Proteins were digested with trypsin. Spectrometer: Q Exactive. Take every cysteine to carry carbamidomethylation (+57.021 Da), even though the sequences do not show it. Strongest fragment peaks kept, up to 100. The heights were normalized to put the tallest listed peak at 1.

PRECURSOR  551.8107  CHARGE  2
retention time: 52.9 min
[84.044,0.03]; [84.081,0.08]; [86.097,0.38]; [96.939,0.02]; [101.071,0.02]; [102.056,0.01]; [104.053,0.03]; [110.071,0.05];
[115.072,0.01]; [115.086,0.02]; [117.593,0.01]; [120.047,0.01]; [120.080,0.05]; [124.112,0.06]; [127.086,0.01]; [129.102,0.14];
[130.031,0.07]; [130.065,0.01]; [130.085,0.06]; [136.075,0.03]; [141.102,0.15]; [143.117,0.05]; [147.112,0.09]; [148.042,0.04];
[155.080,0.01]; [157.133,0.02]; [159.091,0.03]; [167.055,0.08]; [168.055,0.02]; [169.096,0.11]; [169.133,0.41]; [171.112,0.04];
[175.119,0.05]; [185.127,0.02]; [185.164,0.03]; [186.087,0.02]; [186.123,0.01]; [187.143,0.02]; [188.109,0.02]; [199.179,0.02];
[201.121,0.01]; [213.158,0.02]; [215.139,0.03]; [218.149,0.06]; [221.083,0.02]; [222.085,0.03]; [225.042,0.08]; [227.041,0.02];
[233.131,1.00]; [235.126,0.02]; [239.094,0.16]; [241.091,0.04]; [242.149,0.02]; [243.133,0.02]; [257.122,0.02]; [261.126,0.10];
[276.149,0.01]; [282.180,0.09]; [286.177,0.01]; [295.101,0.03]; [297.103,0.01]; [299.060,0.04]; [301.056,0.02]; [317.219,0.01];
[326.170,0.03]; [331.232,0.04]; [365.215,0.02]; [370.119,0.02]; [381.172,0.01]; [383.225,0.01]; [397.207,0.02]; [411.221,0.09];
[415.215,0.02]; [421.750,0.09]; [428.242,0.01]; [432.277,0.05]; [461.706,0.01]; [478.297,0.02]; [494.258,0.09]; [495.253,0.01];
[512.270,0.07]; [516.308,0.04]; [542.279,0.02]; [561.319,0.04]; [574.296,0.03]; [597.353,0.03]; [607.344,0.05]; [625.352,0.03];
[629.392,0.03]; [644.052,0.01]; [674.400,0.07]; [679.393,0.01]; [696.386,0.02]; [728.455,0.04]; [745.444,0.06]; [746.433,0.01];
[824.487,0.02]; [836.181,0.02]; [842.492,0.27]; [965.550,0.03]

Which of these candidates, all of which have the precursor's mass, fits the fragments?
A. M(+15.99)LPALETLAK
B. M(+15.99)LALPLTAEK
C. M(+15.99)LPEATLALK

A, that is, M(+15.99)LPALETLAK. For the b and y ions, the match counts are 11 for A, 6 for B and 7 for C.

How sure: 99%
Matched peaks: 84.044 imm(E-H2O); 84.081 imm(K-NH3); 86.097 imm(L/I); 102.056 imm(E); 104.053 imm(M); 120.047 a1; 129.102 y1-H2O; 130.085 y1-NH3; 141.102 internal PA-CO; 147.112 y1; 157.133 internal AL-CO; 169.096 internal PA; 185.127 internal AL; 187.143 internal TL-CO; 201.121 y2-NH3; 215.139 internal TL; 218.149 y2; 233.131 a2; 243.133 internal LE; 261.126 b2; 282.180 internal LPA; 286.177 internal TLA; 331.232 y3; 365.215 b4-CH4SO; 411.221 internal PALE; 415.215 internal ALET; 421.750 y8++; 432.277 y4; 478.297 y9++; 512.270 internal PALET; 561.319 y5; 607.344 b6-CH4SO; 625.352 internal PALETL; 674.400 y6; 745.444 y7; 824.487 y8-H2O; 842.492 y8